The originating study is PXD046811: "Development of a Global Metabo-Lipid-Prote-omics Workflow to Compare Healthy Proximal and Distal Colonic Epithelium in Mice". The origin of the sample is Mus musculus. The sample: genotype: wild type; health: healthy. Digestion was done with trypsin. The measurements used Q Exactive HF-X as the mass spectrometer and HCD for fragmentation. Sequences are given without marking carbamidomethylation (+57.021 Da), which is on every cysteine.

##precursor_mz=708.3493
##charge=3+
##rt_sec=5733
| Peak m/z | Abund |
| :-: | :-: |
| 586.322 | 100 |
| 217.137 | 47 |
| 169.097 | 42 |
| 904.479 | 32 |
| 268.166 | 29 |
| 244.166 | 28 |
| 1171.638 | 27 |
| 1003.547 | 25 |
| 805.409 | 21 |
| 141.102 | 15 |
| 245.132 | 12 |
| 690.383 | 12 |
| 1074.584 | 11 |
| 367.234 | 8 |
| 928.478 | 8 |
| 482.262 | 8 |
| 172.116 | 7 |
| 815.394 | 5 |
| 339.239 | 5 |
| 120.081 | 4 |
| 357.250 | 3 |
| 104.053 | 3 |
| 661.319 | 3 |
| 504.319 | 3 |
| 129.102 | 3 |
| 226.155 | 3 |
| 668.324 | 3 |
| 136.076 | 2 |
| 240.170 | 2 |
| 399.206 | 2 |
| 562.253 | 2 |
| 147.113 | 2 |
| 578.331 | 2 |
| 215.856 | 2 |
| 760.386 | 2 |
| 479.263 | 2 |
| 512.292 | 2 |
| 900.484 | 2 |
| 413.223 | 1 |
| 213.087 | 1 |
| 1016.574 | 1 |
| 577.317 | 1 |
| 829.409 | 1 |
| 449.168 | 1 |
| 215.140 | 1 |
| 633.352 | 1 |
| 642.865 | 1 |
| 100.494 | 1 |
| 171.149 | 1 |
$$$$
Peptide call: GDADIDKNDYPDLLVGAFGK
Reliability: 0.60
Other possibilities: n/a
What each peak is:
- 120.081: F immonium
- 129.102: y1-H2O
- 136.076: Y immonium
- 147.113: y1
- 479.263: y5
- 578.331: y6
- 760.386: y14-NH3²⁺
- 1016.574: y10
Apparently also in the isolation window: MIPAVVDGEFLPK, charge 2, m/z 708.39; its peaks: y2 244.166, b2 245.132, y3 357.250, b4 413.223, y4 504.319, b5 512.292, y6 690.383, y7 805.409, y8 904.479, y9 1003.547, y10 1074.584, y11 1171.638